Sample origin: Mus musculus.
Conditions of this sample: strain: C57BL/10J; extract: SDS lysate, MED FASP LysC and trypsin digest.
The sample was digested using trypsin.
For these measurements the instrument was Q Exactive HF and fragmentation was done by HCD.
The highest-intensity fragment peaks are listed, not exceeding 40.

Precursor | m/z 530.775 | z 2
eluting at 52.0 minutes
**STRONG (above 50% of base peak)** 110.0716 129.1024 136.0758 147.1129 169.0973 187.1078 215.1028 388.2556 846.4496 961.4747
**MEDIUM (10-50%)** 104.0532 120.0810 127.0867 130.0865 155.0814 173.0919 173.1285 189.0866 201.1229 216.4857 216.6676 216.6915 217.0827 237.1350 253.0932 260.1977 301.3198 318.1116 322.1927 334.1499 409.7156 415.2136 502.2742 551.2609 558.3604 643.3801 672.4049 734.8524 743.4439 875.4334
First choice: VDCANGIGALK (prob. 99%)
Modified residues: none | Formula: C44H77N13O15S | Theoretical neutral mass: 1059.5383 Da | Explained intensity: 49% | Backbone bonds with an ion: 8 of 10 | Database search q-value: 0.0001
Peak assignments: {"y1": 147.1129, "y2": 260.1977, "y4": 388.2556, "y6": 558.3604, "y7": 672.4049, "y8": 743.4439, "y9": 846.4496, "y10": 961.4747, "b2": 215.1028, "b3": 318.1116, "y1-H2O": 129.1024, "y1-NH3": 130.0865, "y9-NH3^2+": 415.2136, "a2": 187.1078}